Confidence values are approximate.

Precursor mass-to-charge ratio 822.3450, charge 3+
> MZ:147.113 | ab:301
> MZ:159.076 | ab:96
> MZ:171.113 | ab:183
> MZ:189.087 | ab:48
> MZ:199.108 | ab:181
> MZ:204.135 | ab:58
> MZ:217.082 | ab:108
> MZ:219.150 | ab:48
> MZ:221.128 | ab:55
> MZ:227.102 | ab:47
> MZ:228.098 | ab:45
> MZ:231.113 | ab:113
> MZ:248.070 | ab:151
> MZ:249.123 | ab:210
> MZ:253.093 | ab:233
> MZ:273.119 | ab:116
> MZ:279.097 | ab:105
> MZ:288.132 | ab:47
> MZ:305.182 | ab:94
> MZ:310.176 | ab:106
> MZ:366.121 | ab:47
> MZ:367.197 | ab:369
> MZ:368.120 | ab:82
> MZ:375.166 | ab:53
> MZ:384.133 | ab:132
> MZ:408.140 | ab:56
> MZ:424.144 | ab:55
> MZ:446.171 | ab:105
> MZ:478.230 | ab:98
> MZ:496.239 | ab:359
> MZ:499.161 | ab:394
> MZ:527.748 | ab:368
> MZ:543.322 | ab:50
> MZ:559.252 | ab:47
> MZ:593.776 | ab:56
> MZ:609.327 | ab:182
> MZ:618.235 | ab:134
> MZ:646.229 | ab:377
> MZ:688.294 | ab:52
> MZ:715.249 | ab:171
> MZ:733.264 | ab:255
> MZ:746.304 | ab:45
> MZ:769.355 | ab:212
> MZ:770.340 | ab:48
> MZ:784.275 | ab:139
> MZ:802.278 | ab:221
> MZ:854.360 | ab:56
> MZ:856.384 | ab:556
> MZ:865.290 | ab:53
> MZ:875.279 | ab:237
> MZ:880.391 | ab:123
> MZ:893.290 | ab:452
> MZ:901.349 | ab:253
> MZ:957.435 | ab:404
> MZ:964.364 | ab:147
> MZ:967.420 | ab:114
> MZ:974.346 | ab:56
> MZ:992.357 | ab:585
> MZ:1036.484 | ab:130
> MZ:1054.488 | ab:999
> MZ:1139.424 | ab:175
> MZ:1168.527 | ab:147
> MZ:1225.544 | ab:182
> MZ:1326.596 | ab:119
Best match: MDHDFSC[Carbamidomethyl]VFTGNPTSC[Carbamidomethyl]IEGYK
Confidence in the match: high
Mods: carbamidomethylation on C7 and carbamidomethylation on C16 | Elemental formula: C105H153N27O36S3 | Theoretical neutral mass: 2464.0134 Da | Mass error: -0.1 ppm | Explained intensity: 84% | Bonds covered: 18 of 20 | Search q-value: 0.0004 | From protein: Uncharacterized protein (LOC102148236, A0A9L0RG39) | Precursor neutral mass: 2464.013 Da
Fragment annotation: 1054.488: y9, 992.357: b8, 856.384: y7, 893.290: b7, 957.435: y8, 499.161: b4, 646.229: b5, 367.197: y3, 527.748: y9++, 496.239: y4, 147.113: y1, 733.264: b6, 875.279: b7-H2O, 253.093: internal-DH, 769.355: y6, 249.123: internal-FT, 171.113: internal-PT-CO, 1225.544: y11, 609.327: y5, 199.108: internal-PT, 1139.424: b9, 715.249: b6-H2O, 248.070: internal-SC[Carbamidomethyl], 964.364: a8, 1168.527: y10, 618.235: a5, 384.133: b3, 1036.484: y9-H2O, 1326.596: y12, 273.119: internal-TGN, 231.113: internal-FT-H2O, 310.176: y2, 446.171: internal-PTSC[Carbamidomethyl], 478.230: y4-H2O, 159.076: internal-TG, 368.120: internal-DHD, 974.346: b8-H2O, 221.128: internal-FT-CO, 865.290: a7, 688.294: internal-PTSC[Carbamidomethyl]IE, 189.087: internal-TS, 366.121: b3-H2O, 559.252: internal-PTSC[Carbamidomethyl]I

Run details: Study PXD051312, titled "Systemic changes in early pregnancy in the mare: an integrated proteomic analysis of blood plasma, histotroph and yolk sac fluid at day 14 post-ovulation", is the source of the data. The material is from Equus caballus. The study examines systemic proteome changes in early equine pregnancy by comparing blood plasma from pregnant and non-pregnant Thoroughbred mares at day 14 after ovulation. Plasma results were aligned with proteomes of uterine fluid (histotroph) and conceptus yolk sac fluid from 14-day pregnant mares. Digested with trypsin. Precursors were fragmented using HCD.